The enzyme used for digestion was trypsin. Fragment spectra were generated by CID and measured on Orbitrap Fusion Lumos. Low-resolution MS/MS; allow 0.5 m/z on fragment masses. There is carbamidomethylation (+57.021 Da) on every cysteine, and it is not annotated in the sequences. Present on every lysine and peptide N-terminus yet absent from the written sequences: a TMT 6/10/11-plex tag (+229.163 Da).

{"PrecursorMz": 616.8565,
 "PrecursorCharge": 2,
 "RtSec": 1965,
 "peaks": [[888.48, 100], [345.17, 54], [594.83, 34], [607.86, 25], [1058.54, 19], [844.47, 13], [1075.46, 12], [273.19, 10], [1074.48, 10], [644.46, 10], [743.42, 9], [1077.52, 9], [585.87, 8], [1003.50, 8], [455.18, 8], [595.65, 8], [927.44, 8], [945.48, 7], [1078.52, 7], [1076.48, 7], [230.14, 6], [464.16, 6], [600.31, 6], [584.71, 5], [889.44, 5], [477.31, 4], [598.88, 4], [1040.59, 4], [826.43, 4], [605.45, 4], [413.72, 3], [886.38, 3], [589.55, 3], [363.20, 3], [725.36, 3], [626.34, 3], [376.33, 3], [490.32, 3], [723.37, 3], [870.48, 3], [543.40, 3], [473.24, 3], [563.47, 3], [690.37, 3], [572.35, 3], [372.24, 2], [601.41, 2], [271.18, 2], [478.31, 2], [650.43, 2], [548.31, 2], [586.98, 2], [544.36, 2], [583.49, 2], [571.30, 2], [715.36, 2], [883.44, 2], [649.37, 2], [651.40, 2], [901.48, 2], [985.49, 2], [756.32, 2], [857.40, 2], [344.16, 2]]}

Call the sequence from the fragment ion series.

The 2+ precursor at m/z 616.8565 corresponds to a neutral mass of 1231.698 Da.

y series (read from the C-terminus; start 19.018, water plus a proton):
y? 490.32: +471.30 = a gap consistent with K(+229.16) + N
y? 690.37: +200.05 = a gap consistent with A + E, or L/I + S, or T + V
y? 888.48: +198.11 = a gap consistent with P + T, or V + V
Beyond the last y ion, up to the whole peptide (MH+): 344.23 = D with the terminal +229.16

Starting from a proton (1.007), the b series reads from the N-terminus:
b1 345.17: +344.16 = D with the terminal +229.16
b3 543.40: +198.23 = a gap consistent with P + T, or V + V
b4 644.46: +101.06 = T
b5 743.42: +98.96 = V
b6 844.47: +101.05 = T
b7 945.48: +101.01 = T
b8 1058.54: +113.06 = L/I
Whole peptide (MH+, less water) minus the last b ion: 156.16 = R

Putting the steps together: D(198.23 Da)TVTTLR. This is not a full sequence. I and L are not distinguished.

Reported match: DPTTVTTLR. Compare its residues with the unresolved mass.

Gap 198.23 -> PT (198.100)
Whole peptide: calculated 1231.698 Da, measured 1231.698.

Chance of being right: 99%
Ion assignments: y8 888.48, b1 345.17, prec-H2O 2+ 607.86, b8 1058.54, b6 844.47, b4 644.46, b5 743.42, b7-H2O 927.44, b7 945.48, y8 isotope 889.44, b8-H2O 1040.59, b6-H2O 826.43, b5-H2O 725.36, b4-H2O 626.34, y4 490.32, y8-H2O 870.48, b3 543.40, y4-NH3 473.24, y6 690.37, y5-NH3 572.35, y3-NH3 372.24, y2-NH3 271.18, y5-H2O 571.30